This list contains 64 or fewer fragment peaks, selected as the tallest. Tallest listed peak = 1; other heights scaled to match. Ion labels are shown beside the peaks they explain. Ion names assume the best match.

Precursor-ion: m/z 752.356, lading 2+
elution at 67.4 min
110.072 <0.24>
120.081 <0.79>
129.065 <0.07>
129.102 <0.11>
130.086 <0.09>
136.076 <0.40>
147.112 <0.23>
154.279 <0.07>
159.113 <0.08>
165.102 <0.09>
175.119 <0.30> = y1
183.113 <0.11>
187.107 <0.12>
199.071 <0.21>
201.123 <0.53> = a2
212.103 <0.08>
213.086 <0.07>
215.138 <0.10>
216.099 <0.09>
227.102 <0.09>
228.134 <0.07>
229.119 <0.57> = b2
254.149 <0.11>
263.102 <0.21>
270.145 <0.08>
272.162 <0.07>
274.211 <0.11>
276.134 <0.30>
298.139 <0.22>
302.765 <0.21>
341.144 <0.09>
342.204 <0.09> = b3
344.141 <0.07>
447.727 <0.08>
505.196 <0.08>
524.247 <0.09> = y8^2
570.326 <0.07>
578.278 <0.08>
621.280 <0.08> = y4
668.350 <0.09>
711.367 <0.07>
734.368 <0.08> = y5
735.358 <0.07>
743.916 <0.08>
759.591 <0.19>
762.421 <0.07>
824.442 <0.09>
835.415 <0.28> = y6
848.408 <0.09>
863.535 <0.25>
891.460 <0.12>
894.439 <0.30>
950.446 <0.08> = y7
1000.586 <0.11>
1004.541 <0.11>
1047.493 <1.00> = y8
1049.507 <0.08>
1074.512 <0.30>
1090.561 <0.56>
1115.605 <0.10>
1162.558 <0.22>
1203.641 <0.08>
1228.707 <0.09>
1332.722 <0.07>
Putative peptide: LDIDPDTIMWER
Reliability: 0.90
Next best: -
Mods: none
Formula: C66H102N16O22S
Bond coverage: 8 of 11
Observed mass: 1502.697 Da
Stretches of unproven order: L1-D2, M9-E11

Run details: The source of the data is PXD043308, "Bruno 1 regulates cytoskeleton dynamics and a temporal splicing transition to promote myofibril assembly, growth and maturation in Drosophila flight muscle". Sample organism: Drosophila melanogaster. Recorded for this sample: material: flight muscle. Digestion was done with trypsin. Data were collected with HCD fragmentation on Q Exactive HF.